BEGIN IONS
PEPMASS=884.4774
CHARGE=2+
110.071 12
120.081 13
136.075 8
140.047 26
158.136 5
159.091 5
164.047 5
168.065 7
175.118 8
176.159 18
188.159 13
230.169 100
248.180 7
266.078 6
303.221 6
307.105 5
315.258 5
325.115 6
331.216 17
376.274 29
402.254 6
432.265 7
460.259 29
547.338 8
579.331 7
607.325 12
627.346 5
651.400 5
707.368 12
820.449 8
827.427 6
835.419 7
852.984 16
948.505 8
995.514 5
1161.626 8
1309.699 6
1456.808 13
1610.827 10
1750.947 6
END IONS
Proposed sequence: [+229.1629]-TEFPMIIC[+57.0215]GNK[+229.1629] [high]
Modified residues: a TMT 6/10/11-plex tag on the N-terminus, carbamidomethylation on C8 and a TMT 6/10/11-plex tag on K11 | Formula: C73[13C]8H132N16[15N]2O21S2 | Calculated monoisotopic mass: 1766.9465 Da | Cleavages seen: 8 of 10 | Protein match: Small monomeric GTPase (NEMVEDRAFT_v1g187679, A7SAS1) | Position in protein: 115-125 | Neutral mass: 1766.940 Da | Order taken from the database: P4-M5, G9-N10
Fragment ions: 120.081 imm(F) | 230.169 intact tag | 303.221 a1 | 331.216 b1 | 376.274 y1 | 432.265 a2 | 460.259 b2 | 547.338 y3 | 579.331 a3 | 607.325 b3 | 707.368 y4 | 820.449 y5 | 835.419 b5 | 948.505 b6 | 1161.626 y8

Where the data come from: Taxon: Nematostella vectensis. Conditions of this sample: material: decellularized mesoglea (extracellular matrix). The protease used was trypsin. Data were collected on Q Exactive.